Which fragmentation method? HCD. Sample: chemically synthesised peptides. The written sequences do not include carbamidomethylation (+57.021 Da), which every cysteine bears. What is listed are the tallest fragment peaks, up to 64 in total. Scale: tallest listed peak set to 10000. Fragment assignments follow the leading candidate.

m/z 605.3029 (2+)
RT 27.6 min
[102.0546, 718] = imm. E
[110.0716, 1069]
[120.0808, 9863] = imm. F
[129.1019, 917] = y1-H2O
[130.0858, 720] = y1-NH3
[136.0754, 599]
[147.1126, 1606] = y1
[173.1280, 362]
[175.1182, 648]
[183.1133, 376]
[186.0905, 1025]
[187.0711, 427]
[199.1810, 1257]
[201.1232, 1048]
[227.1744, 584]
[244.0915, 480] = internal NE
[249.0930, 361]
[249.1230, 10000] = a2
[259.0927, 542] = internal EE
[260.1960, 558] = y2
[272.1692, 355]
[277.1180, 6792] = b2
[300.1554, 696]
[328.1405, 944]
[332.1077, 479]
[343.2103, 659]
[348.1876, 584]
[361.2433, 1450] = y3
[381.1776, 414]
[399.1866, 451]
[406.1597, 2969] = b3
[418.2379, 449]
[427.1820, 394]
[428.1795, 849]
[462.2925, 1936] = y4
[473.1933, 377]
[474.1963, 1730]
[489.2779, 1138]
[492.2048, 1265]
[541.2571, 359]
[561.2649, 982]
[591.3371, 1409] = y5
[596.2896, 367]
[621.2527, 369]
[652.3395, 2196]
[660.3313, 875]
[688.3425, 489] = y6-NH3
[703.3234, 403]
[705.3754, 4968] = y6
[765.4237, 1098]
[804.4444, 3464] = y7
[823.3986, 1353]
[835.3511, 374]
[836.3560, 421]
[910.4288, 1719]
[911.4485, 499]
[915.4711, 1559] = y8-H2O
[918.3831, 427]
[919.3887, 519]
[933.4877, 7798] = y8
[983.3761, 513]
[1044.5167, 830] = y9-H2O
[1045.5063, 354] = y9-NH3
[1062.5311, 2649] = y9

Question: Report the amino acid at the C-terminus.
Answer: K, lysine.

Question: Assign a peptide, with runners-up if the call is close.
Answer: FEEVNETTLK (confidence 99%)
Probably co-isolated: DAISYVAEGER, charge 2, m/z 605.29; its peaks: 175.1182 (y1); 187.0711 (b2); 300.1554 (b3); 561.2649 (y5); 660.3313 (y6); 823.3986 (y7); 910.4288 (y8)